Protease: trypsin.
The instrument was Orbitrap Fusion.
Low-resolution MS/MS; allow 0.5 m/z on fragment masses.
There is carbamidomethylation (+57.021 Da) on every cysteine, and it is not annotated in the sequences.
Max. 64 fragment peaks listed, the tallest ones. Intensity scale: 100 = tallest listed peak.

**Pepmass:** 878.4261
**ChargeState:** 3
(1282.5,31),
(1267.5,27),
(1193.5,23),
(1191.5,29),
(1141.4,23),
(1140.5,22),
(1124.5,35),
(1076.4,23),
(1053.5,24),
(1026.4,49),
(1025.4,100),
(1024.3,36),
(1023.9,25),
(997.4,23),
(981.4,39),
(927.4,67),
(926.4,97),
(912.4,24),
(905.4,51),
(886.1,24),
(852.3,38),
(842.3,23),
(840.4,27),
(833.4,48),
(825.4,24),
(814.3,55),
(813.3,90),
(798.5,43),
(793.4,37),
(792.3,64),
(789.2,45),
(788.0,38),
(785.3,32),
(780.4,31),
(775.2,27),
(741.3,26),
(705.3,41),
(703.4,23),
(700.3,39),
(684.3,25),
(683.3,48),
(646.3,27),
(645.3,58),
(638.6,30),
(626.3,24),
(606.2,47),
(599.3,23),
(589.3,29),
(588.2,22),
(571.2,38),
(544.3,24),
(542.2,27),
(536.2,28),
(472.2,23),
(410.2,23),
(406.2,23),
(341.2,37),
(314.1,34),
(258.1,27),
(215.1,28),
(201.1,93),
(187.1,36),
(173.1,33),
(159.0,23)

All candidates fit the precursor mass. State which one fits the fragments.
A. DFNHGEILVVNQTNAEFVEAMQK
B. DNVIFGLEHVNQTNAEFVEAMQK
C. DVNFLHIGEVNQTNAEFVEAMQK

(A)

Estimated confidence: firm, 99%
Peak labels: y2-NH3 or b4++ at 258.1, y3 at 406.2, b5 at 571.2, y5-H2O at 588.2, y5-NH3 at 589.3, y5 at 606.2, b6 at 700.3, y6 at 705.3, b7 at 813.3, b7 13C at 814.3, y22+++ at 840.4, y7 at 852.3, b8 at 926.4, b8 13C at 927.4, y8 at 981.4, a9 at 997.4, b9 at 1025.4, b9 13C at 1026.4, b10 at 1124.5, y11 at 1267.5